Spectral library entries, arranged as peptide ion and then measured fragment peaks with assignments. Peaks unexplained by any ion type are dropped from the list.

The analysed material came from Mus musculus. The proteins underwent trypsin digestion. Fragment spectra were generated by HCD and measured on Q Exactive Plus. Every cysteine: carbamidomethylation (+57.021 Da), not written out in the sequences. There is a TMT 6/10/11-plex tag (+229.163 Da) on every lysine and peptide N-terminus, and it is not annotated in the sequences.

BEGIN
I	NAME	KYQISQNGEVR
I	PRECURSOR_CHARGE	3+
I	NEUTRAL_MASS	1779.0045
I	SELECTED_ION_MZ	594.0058
101.071=6 (immonium Q)
112.087=6 (immonium R-NH3)
136.075=20 (immonium Y)
158.092=14 (y1-NH3)
175.118=56 (y1)
216.097=6 (SQ internal)
230.169=100 (whole tag)
257.160=12 (y2-NH3)
274.186=72 (y2)
294.216=14 (b1(2+))
375.747=9 (b2(2+))
439.777=57 (b3(2+))
496.317=19 (b4(2+))
539.834=12 (b5(2+))
588.000=6 (parent-H2O(3+))
588.331=14 (parent-NH3(3+))
603.862=15 (b6(2+))
660.883=10 (b7(2+))
689.395=15 (b8(2+))
745.402=6 (b9-NH3(2+))
753.915=28 (b9(2+))
789.380=23 (y7)
878.547=6 (b3)
902.464=10 (y8)
1193.587=10 (y10)
END
Conf.: secure, 99%

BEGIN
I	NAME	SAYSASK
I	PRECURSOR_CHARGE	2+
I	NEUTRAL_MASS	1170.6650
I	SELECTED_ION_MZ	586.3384
136.075=6 (immonium Y)
230.169=100 (whole tag)
289.206=8 (a1)
317.201=26 (b1)
360.244=8 (a2)
376.274=20 (y1)
388.238=21 (b2)
463.307=14 (y2)
523.307=5 (a3)
534.343=12 (y3)
551.301=16 (b3)
577.334=7 (parent-H2O(2+))
610.336=2 (a4)
621.376=16 (y4)
638.333=12 (b4)
709.370=10 (b5)
784.437=9 (y5)
796.399=5 (b6)
855.477=11 (y6)
END
Conf.: secure, 99%

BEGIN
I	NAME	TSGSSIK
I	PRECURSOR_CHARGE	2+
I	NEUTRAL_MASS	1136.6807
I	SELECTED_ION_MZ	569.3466
230.170=100 (whole tag)
303.223=13 (a1)
331.218=16 (b1)
376.276=33 (y1)
390.255=3 (a2)
418.249=9 (b2)
475.269=5 (b3)
489.359=4 (y2)
560.342=16 (parent-H2O(2+))
562.303=11 (b4)
649.335=19 (b5)
720.445=11 (y5)
762.417=9 (b6)
807.476=14 (y6)
END
Conf.: secure, 99%

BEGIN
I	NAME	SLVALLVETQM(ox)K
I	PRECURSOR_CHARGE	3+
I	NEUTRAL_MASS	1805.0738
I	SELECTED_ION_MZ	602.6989
101.071=2 (immonium Q)
102.055=3 (immonium E)
185.165=6 (LV-CO internal)
201.123=4 (VE-CO internal)
212.103=4 (TQ-H2O internal)
213.160=4 (LV internal)
229.118=6 (VE internal)
230.113=7 (TQ internal)
230.170=27 (whole tag)
317.202=7 (b1)
317.672=3 (y3-NH3(2+))
326.189=3 (y3(2+))
376.275=44 (y1)
376.712=3 (y4(2+))
402.290=2 (a2)
430.286=16 (b2)
459.312=34 (y2-CH4SO)
501.360=4 (a3)
523.311=23 (y2)
529.354=29 (b3)
572.396=3 (a4)
587.371=12 (y3-CH4SO)
600.392=91 (b4)
634.344=3 (y3-NH3)
651.370=7 (y3)
685.481=5 (a5)
688.419=19 (y4-CH4SO)
713.475=100 (b5)
752.416=8 (y4)
798.565=3 (a6)
817.461=13 (y5-CH4SO)
826.559=40 (b6)
863.448=2 (y5-H2O)
881.456=5 (y5)
916.530=4 (y6-CH4SO)
925.628=5 (b7)
END
Conf.: secure, 99%

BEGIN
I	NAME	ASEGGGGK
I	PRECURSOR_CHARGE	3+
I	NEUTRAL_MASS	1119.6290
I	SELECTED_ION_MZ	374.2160
102.055=19 (immonium E)
115.050=33 (GG internal)
188.641=20 (y1(2+))
217.152=41 (y2(2+))
230.170=65 (whole tag)
245.662=8 (y3(2+))
273.212=15 (a1)
301.206=38 (b1)
360.243=14 (a2)
370.228=33 (b2-H2O)
376.275=100 (y1)
388.238=55 (b2)
433.296=79 (y2)
489.286=24 (a3)
490.318=21 (y3)
517.281=38 (b3)
547.339=8 (y4)
556.292=9 (b4-H2O)
574.301=29 (b4)
603.328=3 (a5)
604.361=3 (y5)
613.313=5 (b5-H2O)
631.325=12 (b5)
END
Conf.: secure, 99%